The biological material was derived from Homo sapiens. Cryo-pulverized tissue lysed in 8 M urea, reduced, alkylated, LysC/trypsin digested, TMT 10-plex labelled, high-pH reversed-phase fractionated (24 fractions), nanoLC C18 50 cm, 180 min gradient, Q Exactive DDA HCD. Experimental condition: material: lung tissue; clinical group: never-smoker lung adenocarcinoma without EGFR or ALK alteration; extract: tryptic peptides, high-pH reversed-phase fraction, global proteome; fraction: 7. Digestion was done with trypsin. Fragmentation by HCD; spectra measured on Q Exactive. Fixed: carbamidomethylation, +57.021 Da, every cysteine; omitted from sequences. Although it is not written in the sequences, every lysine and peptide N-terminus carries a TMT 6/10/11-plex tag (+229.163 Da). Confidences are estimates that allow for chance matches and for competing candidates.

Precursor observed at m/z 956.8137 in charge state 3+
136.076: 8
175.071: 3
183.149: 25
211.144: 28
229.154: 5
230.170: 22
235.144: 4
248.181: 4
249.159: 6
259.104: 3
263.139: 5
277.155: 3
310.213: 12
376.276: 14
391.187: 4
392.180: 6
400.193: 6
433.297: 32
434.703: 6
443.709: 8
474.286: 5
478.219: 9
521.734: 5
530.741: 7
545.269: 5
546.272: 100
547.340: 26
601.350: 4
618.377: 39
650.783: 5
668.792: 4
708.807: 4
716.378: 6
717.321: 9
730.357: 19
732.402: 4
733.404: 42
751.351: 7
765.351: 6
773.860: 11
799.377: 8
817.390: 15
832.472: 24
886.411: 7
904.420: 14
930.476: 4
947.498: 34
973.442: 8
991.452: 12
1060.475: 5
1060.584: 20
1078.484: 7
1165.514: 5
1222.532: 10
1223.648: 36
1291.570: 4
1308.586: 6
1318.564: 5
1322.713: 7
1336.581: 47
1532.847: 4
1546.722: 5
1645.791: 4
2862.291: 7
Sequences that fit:
- GSGDPSSSSSSGNPLVYLDVDANGK - 0.99
Chemical formula: C115[13C]8H196N30[15N]2O46
Calculated mass: 2867.4191 Da
Mass error: +0.1 ppm
Explained intensity: 85%
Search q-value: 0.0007
Protein's organism: Homo sapiens
Observed mass: 2867.419 Da
Fragment assignments: 376.276 -> y1, 433.297 -> y2, 547.340 -> y3, 618.377 -> y4, 733.404 -> y5, 832.472 -> y6, 947.498 -> y7, 1060.584 -> y8, 1223.648 -> y9, 1322.713 -> y10, 1532.847 -> y12, 546.272 -> b4, 730.357 -> b6, 817.390 -> b7, 904.420 -> b8, 991.452 -> b9, 1078.484 -> b10, 1165.514 -> b11, 1222.532 -> b12, 1336.581 -> b13, 1546.722 -> b15, 1645.791 -> b16, 601.350 -> y4-NH3, 716.378 -> y5-NH3, 930.476 -> y7-NH3, 799.377 -> b7-H2O, 886.411 -> b8-H2O, 973.442 -> b9-H2O, 1060.475 -> b10-H2O, 1318.564 -> b13-H2O, 1308.586 -> a13, 175.071 -> internal-SS, 183.149 -> internal-PL-CO, 211.144 -> internal-PL, 235.144 -> internal-VY-CO, 249.159 -> internal-YL-CO, 259.104 -> internal-SGN, 263.139 -> internal-VY, 277.155 -> internal-YL, 310.213 -> internal-PLV, 392.180 -> internal-YLD, 136.076 -> Imm-Y, 230.170 -> whole tag